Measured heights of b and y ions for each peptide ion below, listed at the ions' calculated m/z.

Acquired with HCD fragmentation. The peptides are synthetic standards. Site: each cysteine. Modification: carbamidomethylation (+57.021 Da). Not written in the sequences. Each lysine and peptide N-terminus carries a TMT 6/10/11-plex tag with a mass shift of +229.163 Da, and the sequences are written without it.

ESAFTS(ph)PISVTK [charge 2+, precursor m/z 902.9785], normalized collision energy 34
* 873.561,79 = y6
* 776.508,6 = y5
* 765.398,22 = b5
* 664.350,53 = b4
* 663.424,58 = y4
* 576.392,28 = y3
* 517.282,81 = b3
* 477.323,73 = y2
* 446.245,57 = b2
* 376.276,100 = y1
* 359.213,58 = b1

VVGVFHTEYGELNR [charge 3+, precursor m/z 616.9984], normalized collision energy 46
* 1118.522,1 = y9
* 981.464,9 = y8
* 880.416,7 = y7
* 751.373,14 = y6
* 731.465,25 = b5
* 588.310,9 = y5
* 584.397,63 = b4
* 531.289,2 = y4
* 485.328,100 = b3
* 434.766,3 = b6 2+
* 428.307,24 = b2
* 402.246,11 = y3
* 329.239,40 = b1
* 289.162,4 = y2
* 175.119,24 = y1

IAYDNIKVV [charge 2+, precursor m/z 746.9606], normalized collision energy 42
* 1150.667,10 = y8
* 1079.630,6 = y7
* 919.509,19 = b6
* 916.567,7 = y6
* 806.425,55 = b5
* 801.540,19 = y5
* 692.382,68 = b4
* 687.497,11 = y4
* 638.887,24 = b7 2+
* 577.355,17 = b3
* 574.413,45 = y3
* 414.291,66 = b2
* 344.252,14 = y4 2+
* 343.254,100 = b1

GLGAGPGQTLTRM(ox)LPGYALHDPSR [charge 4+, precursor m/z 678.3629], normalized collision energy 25
* 1050.577,43 = b19 2+
* 1015.496,14 = y9
* 994.035,57 = b18 2+
* 958.517,29 = b17 2+
* 922.478,14 = y16 2+
* 876.985,29 = b16 2+
* 799.948,57 = b14 2+
* 795.411,14 = y7
* 784.749,100 = b21 3+
* 746.407,29 = b20 3+
* 724.374,29 = y6
* 611.290,71 = y5
* 585.356,29 = b5
* 556.778,14 = y10 2+
* 474.231,29 = y4
* 362.690,14 = y6 2+
* 359.204,100 = y3
* 306.148,57 = y5 2+

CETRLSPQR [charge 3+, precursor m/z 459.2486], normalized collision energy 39
* 620.291,4 = b3
* 601.313,3 = b8 2+
* 600.346,14 = y5
* 519.243,16 = b2
* 493.773,3 = y8 2+
* 488.758,14 = b6 2+
* 487.262,14 = y4
* 445.242,5 = b5 2+
* 429.251,16 = y7 2+
* 400.230,17 = y3
* 390.201,14 = b1
* 388.700,12 = b4 2+
* 303.178,3 = y2
* 244.135,4 = y4 2+
* 200.619,2 = y3 2+
* 175.119,100 = y1

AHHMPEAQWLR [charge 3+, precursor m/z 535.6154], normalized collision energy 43
* 1030.514,2 = y8
* 899.473,22 = y7
* 803.418,3 = b5
* 802.421,8 = y6
* 706.366,2 = b4
* 673.378,13 = y5
* 602.341,2 = y4
* 584.290,4 = y9 2+
* 575.325,14 = b3
* 474.282,3 = y3
* 450.240,2 = y7 2+
* 438.266,100 = b2
* 301.207,36 = b1
* 288.203,3 = y2
* 288.166,13 = b3 2+
* 219.637,2 = b2 2+
* 175.119,19 = y1

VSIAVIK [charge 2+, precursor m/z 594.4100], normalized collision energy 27
* 859.581,85 = y6
* 812.544,23 = b6
* 772.549,24 = y5
* 699.460,45 = b5
* 659.465,63 = y4
* 600.392,46 = b4
* 588.428,37 = y3
* 529.355,53 = b3
* 489.360,54 = y2
* 416.271,33 = b2
* 376.276,53 = y1
* 329.239,100 = b1

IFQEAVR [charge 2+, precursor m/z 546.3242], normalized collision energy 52
* 818.461,1 = b5
* 749.394,8 = y6
* 747.424,24 = b4
* 618.381,40 = b3
* 602.326,3 = y5
* 490.323,57 = b2
* 474.267,6 = y4
* 345.224,24 = y3
* 343.254,74 = b1
* 274.187,8 = y2
* 175.119,100 = y1

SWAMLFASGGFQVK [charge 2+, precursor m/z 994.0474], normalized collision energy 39
* 1484.813,2 = y12
* 1413.776,4 = y11
* 1384.692,2 = b11
* 1282.736,7 = y10
* 1237.624,5 = b10
* 1169.652,16 = y9
* 1123.581,6 = b8
* 1036.549,13 = b7
* 1022.583,19 = y8
* 965.512,25 = b6
* 951.546,25 = y7
* 864.514,18 = y6
* 818.443,57 = b5
* 807.493,10 = y5
* 750.471,8 = y4
* 705.359,81 = b4
* 603.403,19 = y3
* 574.319,84 = b3
* 503.282,45 = b2
* 475.344,32 = y2
* 376.276,100 = y1
* 317.202,54 = b1